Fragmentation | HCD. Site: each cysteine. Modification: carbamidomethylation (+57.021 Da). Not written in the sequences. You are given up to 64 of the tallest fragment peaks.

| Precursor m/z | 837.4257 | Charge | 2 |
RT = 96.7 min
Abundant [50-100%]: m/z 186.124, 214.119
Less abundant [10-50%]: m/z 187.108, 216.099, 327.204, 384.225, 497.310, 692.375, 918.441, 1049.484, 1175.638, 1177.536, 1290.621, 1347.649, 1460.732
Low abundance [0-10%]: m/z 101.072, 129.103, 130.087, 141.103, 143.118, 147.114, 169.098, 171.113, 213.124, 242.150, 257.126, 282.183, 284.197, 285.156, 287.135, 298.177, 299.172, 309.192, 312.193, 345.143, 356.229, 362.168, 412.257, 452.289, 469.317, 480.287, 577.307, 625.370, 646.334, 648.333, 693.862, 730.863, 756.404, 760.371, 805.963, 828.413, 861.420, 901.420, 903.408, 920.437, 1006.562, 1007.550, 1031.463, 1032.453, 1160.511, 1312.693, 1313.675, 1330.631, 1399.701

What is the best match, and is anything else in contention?
NVIGLQMGTNRGASQAG
Estimated probability: 99%
Other candidates: nothing close

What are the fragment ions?
362.168 y4, 646.334 y7, 760.371 y8, 861.420 y9, 918.441 y10, 1049.484 y11, 1177.536 y12, 1290.621 y13, 1347.649 y14, 1460.732 y15, 730.863 y15++, 214.119 b2, 327.204 b3, 384.225 b4, 497.310 b5, 625.370 b6, 756.404 b7, 1312.693 b13, 257.126 y3-H2O, 345.143 y4-NH3, 901.420 y10-NH3, 1031.463 y11-H2O, 1032.453 y11-NH3, 1160.511 y12-NH3, 1330.631 y14-NH3, 309.192 b3-H2O, 480.287 b5-NH3, 648.333 b13-NH3++, 186.124 a2, 356.229 a4, 469.317 a5, 828.413 precursor-H2O++, 143.118 internal IG-CO, 171.113 internal IG, 216.099 internal TN, 242.150 internal LQ, 284.197 internal IGL, 287.135 internal ASQ, 299.172 internal GLQ, 412.257 internal IGLQ, 101.072 imm(Q)

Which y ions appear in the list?
y4, y7, y8, y9, y10, y11, y12, y13, y14 and y15.

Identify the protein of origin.
Transgelin-2 (TAGLN2, P37802), residues 172 to 188.

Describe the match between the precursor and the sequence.
Against the calculated m/z of 837.4230, the error is +3.2 ppm.

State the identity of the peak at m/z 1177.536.
m/z 1177.536 = y12; the last 12 residues (QMGTNRGASQAG), charge 1+.